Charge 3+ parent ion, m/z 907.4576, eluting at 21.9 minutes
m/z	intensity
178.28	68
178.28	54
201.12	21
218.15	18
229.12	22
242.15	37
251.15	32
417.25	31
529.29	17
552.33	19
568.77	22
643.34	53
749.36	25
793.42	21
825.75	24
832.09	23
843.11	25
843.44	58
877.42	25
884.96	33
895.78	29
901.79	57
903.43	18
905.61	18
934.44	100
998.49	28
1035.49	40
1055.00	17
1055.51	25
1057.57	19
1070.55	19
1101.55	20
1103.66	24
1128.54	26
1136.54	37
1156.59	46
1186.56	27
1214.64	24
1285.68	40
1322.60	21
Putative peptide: EVPEAPHEVLLALDATTGQNAM[Oxidation]AQAK
Probability: 90%
Theoretical neutral mass: 2719.3487 Da
Intensity explained: 51%
Cleavages seen: 12 of 25
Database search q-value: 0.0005
Protein: Signal recognition particle receptor FtsY (ftsY, P51835)
Protein positions: 234-259
Neutral mass: 2719.351 Da
Fragment matches: 218.15: y2, 417.25: y4, 749.36: y7, 877.42: y8, 934.44: y9, 1035.49: y10, 1136.54: y11, 568.77: y11^2, 1322.60: y13, 229.12: b2, 1101.55: b10, 1214.64: b11, 1285.68: b12, 643.34: b12^2, 843.44: b16^2, 884.96: b17-18^2, 201.12: a2, 901.79: parent-17^3

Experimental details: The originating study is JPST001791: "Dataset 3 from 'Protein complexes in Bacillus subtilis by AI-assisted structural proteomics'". Sample organism: Bacillus subtilis subsp. subtilis str. 168. The sample: strain: 168; material: cells, soluble proteome; treatment: in-cell crosslinking with DSSO; extract: crosslinked peptides enriched by cation exchange and size exclusion chromatography. Peptides were generated by digestion with trypsin. Acquired on Orbitrap Fusion Lumos.